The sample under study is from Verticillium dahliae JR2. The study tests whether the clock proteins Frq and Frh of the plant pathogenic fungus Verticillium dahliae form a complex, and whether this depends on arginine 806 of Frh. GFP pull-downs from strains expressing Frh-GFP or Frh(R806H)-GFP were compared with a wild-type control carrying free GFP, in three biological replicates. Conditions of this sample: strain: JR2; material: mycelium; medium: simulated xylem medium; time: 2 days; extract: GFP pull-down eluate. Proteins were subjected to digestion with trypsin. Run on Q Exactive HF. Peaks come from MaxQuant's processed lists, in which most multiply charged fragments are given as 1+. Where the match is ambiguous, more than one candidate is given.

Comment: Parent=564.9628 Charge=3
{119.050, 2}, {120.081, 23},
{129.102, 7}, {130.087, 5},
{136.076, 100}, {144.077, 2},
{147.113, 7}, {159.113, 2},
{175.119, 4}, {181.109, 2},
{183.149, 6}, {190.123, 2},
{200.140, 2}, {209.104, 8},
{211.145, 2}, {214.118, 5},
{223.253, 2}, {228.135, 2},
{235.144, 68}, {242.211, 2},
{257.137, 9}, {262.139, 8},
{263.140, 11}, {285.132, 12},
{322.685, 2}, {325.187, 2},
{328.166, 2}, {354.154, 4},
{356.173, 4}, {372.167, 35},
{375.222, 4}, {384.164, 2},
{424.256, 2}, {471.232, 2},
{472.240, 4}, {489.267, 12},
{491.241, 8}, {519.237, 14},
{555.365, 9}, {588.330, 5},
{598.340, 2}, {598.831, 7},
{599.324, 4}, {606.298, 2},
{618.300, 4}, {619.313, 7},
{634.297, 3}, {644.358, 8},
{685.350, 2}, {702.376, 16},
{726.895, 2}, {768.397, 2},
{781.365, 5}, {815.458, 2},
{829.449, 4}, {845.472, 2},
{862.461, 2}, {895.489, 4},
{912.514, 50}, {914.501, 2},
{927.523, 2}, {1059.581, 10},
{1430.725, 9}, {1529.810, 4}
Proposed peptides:
1. YVYAHFPINVNLDK [confident]
Chemical formula: C81H117N19O21
Calculated monoisotopic mass: 1691.8671 Da
Explained intensity: 84%
Backbone bonds with an ion: 11 of 13
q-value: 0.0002
Source protein: Large ribosomal subunit protein uL6 alpha-beta domain-containing protein (BJF96_g2285, A0A2J8ETP8)
Residues: 92-105
Order not shown by the fragments: Y3-H5
Explained peaks:
{119.050, 2} = ?, {120.081, 23} = imm F,
{129.102, 7} = y1-H2O, {130.087, 5} = y1-NH3,
{136.076, 100} = imm Y, {144.077, 2} = ?,
{147.113, 7} = y1, {159.113, 2} = ?,
{175.119, 4} = ?, {181.109, 2} = int AH-CO,
{183.149, 6} = int PI-CO, {190.123, 2} = ?,
{200.140, 2} = int IN-CO, {209.104, 8} = int AH,
{211.145, 2} = int PI, {214.118, 5} = int NV,
{223.253, 2} = ?, {228.135, 2} = int IN,
{235.144, 68} = a2, {242.211, 2} = ?,
{257.137, 9} = int HF-CO, {262.139, 8} = y2,
{263.140, 11} = b2, {285.132, 12} = int HF,
{322.685, 2} = ?, {325.187, 2} = int PIN,
{328.166, 2} = ?, {354.154, 4} = ?,
{356.173, 4} = int AHF, {372.167, 35} = int YAH,
{375.222, 4} = y3, {384.164, 2} = ?,
{424.256, 2} = int PINV, {471.232, 2} = int VYAH,
{472.240, 4} = y4-NH3, {489.267, 12} = y4,
{491.241, 8} = ?, {519.237, 14} = int YAHF,
{555.365, 9} = ?, {588.330, 5} = y5,
{598.340, 2} = ?, {598.831, 7} = ?,
{599.324, 4} = ?, {606.298, 2} = a5,
{618.300, 4} = ?, {619.313, 7} = ?,
{634.297, 3} = b5, {644.358, 8} = ?,
{685.350, 2} = y6-NH3, {702.376, 16} = y6,
{726.895, 2} = ?, {768.397, 2} = ?,
{781.365, 5} = b6, {815.458, 2} = y7,
{829.449, 4} = ?, {845.472, 2} = ?,
{862.461, 2} = ?, {895.489, 4} = y8-NH3,
{912.514, 50} = y8, {914.501, 2} = ?,
{927.523, 2} = ?, {1059.581, 10} = y9,
{1430.725, 9} = y12, {1529.810, 4} = y13